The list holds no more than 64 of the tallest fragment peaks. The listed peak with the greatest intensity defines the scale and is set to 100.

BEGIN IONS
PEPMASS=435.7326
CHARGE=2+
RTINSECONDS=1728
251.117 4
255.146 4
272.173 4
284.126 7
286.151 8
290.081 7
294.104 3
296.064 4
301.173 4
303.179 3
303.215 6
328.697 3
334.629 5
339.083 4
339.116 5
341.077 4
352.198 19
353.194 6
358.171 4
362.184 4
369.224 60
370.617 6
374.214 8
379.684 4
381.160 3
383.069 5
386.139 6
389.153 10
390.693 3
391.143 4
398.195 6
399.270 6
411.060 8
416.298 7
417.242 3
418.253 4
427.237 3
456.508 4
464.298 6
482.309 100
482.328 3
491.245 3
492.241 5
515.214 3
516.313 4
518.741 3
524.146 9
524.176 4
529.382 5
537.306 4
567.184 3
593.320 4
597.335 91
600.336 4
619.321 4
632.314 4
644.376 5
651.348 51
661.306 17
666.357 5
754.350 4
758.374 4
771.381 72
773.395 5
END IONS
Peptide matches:
1. VC[Propionamide]DIPPR (99%)
Modifications: propionamide on C2; Chemical formula: C37H63N11O11S; Error: +8.9 ppm; Matched intensity: 55%; Bond coverage: 5 of 6; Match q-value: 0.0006; Specificity: one end was not made by the enzyme
Ion assignments:
255.146  y2-NH3
272.173  y2
290.081  int. C[Propionamide]D
352.198  y3-NH3
369.224  y3
389.153  b3
464.298  y4-H2O
482.309  y4
597.335  y5
754.350  y6-NH3
771.381  y6

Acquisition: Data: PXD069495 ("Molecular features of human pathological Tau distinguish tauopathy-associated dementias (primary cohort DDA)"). Sample species: Homo sapiens. Recorded for this sample: material: cerebral cortex; clinical group: chronic traumatic encephalopathy; extract: sarkosyl-insoluble fraction. Peptides were generated by digestion with trypsin. Measured on timsTOF Pro.